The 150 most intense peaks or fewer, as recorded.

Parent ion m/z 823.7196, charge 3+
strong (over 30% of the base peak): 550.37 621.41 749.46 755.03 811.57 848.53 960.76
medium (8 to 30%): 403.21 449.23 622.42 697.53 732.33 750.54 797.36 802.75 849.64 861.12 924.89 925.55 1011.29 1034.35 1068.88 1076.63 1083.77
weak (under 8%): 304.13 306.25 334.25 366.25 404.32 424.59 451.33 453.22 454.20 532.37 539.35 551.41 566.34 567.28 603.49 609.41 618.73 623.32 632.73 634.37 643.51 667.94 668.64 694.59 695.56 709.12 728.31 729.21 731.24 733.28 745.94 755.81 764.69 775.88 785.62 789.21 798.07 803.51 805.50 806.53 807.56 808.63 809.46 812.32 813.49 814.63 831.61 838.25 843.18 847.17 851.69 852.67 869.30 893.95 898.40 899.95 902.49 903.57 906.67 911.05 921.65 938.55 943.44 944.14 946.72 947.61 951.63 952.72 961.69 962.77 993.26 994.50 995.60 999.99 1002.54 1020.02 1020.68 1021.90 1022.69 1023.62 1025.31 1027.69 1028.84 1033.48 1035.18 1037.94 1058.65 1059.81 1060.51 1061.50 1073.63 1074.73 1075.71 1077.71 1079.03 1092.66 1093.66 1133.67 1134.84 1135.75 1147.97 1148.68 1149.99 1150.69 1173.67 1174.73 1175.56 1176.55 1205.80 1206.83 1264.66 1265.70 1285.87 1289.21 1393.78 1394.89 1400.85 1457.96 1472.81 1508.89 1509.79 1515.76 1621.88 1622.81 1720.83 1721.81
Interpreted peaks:
304.13 → y2
306.25 → a2
334.25 → b2
403.21 → y3
404.32 → y3 isotope
449.23 → b3
550.37 → y4
551.41 → y4 isotope
567.28 → b9^2
621.41 → y5
622.42 → y5 isotope
697.53 → y12^2 or b11^2
732.33 → y6-NH3
733.28 → y6-NH3 isotope
749.46 → y6
750.54 → y6 isotope
755.03 → b12^2
802.75 → b13-H2O^2 or b13-NH3^2
811.57 → b13^2
848.53 → y7
849.64 → y7 isotope
861.12 → b14^2
924.89 → b15^2
947.61 → b7
960.76 → b16^2
1011.29 → y17^2
1034.35 → b17^2
1068.88 → y18^2
1076.63 → y9
1077.71 → y9 isotope
1083.77 → b18^2
1133.67 → b9
1149.99 → y19^2
1205.80 → y10
1206.83 → y10 isotope
1264.66 → b10
1265.70 → b10 isotope
1393.78 → y12
1394.89 → y12 isotope
1621.88 → b13
1622.81 → b13 isotope
1720.83 → b14
1721.81 → b14 isotope
Potential peptides:
1. [+57.0215]-IYDPHTYEGMEDLVQAFVER (0.80)
Observed mass: 2468.137 Da

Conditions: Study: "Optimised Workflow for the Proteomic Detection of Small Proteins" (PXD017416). Organism: Bacillus subtilis subsp. subtilis str. 168. Conditions of this sample: strain: 168 trp+; material: cells; extract: trypsin digest; method: LTQ Orbitrap Elite, CID. Digest: trypsin. For these spectra the fragmentation method was CID. MS2 resolution: low (0.5 m/z tolerance).